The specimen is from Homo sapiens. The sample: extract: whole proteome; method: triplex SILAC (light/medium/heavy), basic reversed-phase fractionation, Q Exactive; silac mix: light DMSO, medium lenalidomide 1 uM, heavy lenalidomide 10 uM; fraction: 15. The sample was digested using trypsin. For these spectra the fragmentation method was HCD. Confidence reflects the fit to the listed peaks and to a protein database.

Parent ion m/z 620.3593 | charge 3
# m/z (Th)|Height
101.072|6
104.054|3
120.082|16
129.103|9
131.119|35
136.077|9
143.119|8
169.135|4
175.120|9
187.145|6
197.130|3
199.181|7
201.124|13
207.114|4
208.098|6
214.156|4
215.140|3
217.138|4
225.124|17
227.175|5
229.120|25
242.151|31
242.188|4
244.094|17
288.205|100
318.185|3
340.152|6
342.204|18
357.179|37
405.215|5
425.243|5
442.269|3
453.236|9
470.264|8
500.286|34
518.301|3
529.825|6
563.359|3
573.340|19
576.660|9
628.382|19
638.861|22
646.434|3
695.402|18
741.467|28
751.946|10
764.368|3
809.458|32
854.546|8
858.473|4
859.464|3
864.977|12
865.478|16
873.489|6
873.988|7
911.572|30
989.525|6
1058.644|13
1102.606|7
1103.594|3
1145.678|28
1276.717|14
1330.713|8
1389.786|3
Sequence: IQDLLMSFGILKPDLR [confident, 99%]
Mods: none | Chemical formula: C85H143N21O23S | Calculated mass: 1858.0386 Da | Cleavages seen: 14 of 15 | Precursor neutral mass: 1858.056 Da | Order not shown by the fragments: P13-D14
Ion assignments:
175.120	y(1)
288.205	y(2)
500.286	y(4)
628.382	y(5)
741.467	y(6)
854.546	y(7)
911.572	y(8)
1058.644	y(9)
529.825	y(9)++
1145.678	y(10)
573.340	y(10)++
1276.717	y(11)
638.861	y(11)++
695.402	y(12)++
751.946	y(13)++
809.458	y(14)++
873.489	y(15)++
242.151	b(2)
357.179	b(3)
470.264	b(4)
864.977	y(15)-NH3++
225.124	b(2)-NH3
340.152	b(3)-NH3
453.236	b(4)-NH3
214.156	a(2)
442.269	a(4)
199.181	internal-LL-CO
201.124	internal-DL-CO
227.175	internal-LL
229.120	internal-DL
242.188	internal-LK
244.094	internal-QD
318.185	internal-FGI
342.204	internal-DLL
405.215	internal-SFGI
101.072	immonium Q
104.054	immonium M
120.082	immonium F
865.478	y(15)-NH3++ iso1
873.988	y(15)++ iso1